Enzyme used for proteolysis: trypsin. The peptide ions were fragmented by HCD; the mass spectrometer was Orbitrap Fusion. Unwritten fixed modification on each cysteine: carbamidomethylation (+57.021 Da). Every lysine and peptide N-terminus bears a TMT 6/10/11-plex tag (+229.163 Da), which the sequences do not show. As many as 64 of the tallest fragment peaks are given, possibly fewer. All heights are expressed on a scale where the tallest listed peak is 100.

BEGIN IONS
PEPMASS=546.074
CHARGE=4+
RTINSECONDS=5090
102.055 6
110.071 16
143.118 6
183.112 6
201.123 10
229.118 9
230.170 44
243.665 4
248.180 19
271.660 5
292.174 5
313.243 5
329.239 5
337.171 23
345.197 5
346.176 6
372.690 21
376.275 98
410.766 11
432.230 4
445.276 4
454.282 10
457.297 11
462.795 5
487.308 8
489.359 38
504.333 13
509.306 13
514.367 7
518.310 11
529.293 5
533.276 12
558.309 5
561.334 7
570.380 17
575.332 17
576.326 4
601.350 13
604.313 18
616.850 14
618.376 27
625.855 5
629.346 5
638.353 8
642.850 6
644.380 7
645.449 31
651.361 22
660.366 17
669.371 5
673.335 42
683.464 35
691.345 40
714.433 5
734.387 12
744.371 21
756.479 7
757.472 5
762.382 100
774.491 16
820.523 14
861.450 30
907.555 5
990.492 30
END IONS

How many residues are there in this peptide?
Number of residues: 15.

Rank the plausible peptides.
VQLLHSQNTSLINQK (99%)

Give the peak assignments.
imm(H) 110.071
cleaved tag 230.170
b1 329.239
y1 376.275
b5^2 410.766
b6-H2O^2 445.276
b6^2 454.282
b2 457.297
y2-NH3 487.308
y2 504.333
b7-H2O^2 509.306
b7^2 518.310
b3 570.380
b8^2 575.332
y3-NH3 601.350
b9-H2O^2 616.850
y3 618.376
b9^2 625.855
b10-H2O^2 660.366
b10^2 669.371
b4 683.464
y4-NH3 714.433
b5 820.523
b6 907.555
Likely co-fragmented peptide: DSTASAVEVGLK [z=3] - b2 432.230, y2 489.359, b3 533.276, b4 604.313, y4 645.449, b5 691.345, b6 762.382, y5 774.491, b7 861.450, b8 990.492